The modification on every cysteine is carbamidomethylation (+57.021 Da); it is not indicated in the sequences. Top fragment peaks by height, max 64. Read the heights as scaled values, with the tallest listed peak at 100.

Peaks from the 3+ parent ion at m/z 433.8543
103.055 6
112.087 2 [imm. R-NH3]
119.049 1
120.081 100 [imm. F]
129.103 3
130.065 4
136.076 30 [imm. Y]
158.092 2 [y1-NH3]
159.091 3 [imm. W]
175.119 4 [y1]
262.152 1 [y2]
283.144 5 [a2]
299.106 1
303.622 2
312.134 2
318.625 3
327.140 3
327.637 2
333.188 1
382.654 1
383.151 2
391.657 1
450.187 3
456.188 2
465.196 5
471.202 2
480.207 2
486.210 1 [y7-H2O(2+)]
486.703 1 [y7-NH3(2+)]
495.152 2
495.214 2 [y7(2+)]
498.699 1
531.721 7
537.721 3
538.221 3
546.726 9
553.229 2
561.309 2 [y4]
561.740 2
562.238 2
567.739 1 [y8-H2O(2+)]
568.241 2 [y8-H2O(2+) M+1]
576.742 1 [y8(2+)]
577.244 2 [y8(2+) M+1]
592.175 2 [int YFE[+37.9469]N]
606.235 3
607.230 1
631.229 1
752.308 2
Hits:
#1 FYFENLWSR with a calcium ion in place of two protons (+37.947 Da) (unlocalised) (unlikely)
Observed mass: 1298.541 Da

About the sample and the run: The origin of the sample is Mus musculus. The sample: strain: C57BL/6J; material: hippocampus; time: 7 days after status epilepticus induction. Proteins were proteolysed with trypsin. Measurements were performed with Q Exactive as the instrument.